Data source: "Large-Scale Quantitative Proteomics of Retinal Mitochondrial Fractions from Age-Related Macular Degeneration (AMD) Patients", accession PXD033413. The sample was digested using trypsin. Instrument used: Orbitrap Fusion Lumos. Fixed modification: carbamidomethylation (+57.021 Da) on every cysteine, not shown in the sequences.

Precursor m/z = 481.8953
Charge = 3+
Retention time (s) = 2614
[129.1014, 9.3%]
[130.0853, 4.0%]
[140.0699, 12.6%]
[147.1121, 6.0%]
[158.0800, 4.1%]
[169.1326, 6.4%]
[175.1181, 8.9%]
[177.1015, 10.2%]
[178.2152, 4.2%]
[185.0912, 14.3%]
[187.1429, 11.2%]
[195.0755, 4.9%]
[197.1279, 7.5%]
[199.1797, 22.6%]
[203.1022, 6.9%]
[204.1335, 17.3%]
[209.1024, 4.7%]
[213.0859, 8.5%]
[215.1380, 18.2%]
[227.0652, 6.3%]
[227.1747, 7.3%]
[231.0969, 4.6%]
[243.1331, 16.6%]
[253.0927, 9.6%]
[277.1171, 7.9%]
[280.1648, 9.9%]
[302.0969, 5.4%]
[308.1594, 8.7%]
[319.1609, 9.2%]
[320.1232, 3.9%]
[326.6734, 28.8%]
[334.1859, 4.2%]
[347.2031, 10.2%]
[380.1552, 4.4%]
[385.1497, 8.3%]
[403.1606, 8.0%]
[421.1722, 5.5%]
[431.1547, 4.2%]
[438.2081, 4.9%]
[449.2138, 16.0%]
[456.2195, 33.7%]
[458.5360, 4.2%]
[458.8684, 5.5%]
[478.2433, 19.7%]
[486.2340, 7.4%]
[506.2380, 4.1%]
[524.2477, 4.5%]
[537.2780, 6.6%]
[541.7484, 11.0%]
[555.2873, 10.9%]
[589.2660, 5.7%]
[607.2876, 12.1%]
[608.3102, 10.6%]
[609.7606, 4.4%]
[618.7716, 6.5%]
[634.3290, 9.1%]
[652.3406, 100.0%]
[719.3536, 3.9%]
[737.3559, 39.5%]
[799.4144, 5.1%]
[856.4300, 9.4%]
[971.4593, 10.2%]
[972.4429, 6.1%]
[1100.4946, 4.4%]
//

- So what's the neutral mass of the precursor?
  The m/z less the proton mass (1.00728), all multiplied by 3, is 1442.664 Da.

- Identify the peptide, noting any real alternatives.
  ETLEDGFPVHDGK
Assignment confidence: 0.99

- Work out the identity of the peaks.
  147.11 [y1], 204.13 [y2], 319.16 [y3], 456.22 [y4], 555.29 [y5], 652.34 [y6], 326.67 [y6(2+)], 799.41 [y7], 856.43 [y8], 971.46 [y9], 486.23 [y9(2+)], 1100.49 [y10], 231.10 [b2], 129.10 [y1-18], 130.09 [y1-17], 438.21 [y4-18], 537.28 [y5-18], 634.33 [y6-18], 541.75 [y10-18(2+)], 213.09 [b2-18], 203.10 [a2], 169.13 [PV-28 internal], 187.14 [TL-28 internal], 197.13 [PV internal], 215.14 [TL internal], 243.13 [LE internal], 253.09 [HD internal], 302.10 [EDG internal], 320.12 [DGF internal], 334.19 [PVH internal], 449.21 [PVHD internal], 506.24 [PVHDG internal]

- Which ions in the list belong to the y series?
  y1, y2, y3, y4, y5, y6, y7, y8, y9 and y10.

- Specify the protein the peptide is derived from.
  Heme oxygenase 2 (HMOX2, P30519), residues 247 to 259.